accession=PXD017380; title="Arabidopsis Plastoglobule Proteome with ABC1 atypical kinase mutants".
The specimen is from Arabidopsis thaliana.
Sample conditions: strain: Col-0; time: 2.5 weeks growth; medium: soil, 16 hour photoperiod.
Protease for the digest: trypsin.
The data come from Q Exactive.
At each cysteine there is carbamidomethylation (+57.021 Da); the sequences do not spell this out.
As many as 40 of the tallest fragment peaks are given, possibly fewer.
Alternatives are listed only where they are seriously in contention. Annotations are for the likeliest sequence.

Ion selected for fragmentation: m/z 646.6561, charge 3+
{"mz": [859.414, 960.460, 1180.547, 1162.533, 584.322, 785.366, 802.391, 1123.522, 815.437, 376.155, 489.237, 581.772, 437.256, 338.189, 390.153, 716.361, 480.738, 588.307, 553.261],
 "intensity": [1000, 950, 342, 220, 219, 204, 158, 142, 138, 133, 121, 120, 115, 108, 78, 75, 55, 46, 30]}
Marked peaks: 376.155 b3, 437.256 y3, 480.738 y7 2+, 489.237 b4, 553.261 y8-H2O 2+, 581.772 y9-H2O 2+, 584.322 y4, 588.307 b5, 716.361 y12-H2O 2+, 785.366 y5-NH3, 802.391 y5, 815.437 b8, 859.414 y6, 960.460 y7, 1123.522 y8, 1162.533 y9-H2O, 1180.547 y9
Candidate peptides:
1) VM(+15.99)ELVGLGYTGW(+31.99)FVYR (prob. 90%)
Mods: oxidation on M2 and dioxidation on W12 | Theoretical neutral mass: 1936.9393 Da | Intensity explained: 96%